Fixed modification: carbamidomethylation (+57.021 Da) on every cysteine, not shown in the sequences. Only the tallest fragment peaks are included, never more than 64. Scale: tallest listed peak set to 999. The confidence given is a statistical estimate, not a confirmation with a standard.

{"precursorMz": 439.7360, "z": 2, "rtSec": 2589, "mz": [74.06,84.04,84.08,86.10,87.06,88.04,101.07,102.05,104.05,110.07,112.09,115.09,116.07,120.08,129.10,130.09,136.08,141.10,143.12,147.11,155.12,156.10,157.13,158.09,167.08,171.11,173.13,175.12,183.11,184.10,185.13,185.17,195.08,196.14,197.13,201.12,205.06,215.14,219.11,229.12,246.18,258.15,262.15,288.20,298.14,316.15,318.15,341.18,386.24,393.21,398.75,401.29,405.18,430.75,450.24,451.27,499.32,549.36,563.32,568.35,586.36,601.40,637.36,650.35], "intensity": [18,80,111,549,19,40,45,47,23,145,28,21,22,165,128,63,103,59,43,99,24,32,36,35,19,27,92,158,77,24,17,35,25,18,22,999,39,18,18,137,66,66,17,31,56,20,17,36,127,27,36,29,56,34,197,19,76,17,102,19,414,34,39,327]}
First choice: DLSLGM(ox)VK - secure
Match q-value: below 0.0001 | Protein match: Peptidase, M28 family protein (TGME49_225850, S8F0T7) | Observed mass: 877.457 Da
Peak assignments:
84.08 imm(K-17)
86.10 imm(L/I)
88.04 a1
104.05 imm(M)
129.10 y1-18
130.09 y1-17
143.12 internal LG-28
147.11 y1
171.11 internal LG
201.12 a2
205.06 internal GM(ox)
229.12 b2
246.18 y2
258.15 internal SLG
298.14 b3-18
316.15 b3
318.15 internal LGM(ox)
386.24 y4-64
393.21 y3
405.18 internal SLGM(ox)
450.24 y4
499.32 y5-64
563.32 y5
586.36 y6-64
650.35 y6

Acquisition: Sample species: Toxoplasma gondii ME49. The sample: strain: ME49; extract: in-gel tryptic digest. Proteins were proteolysed with trypsin. The experiment used Orbitrap Eclipse as its mass spectrometer.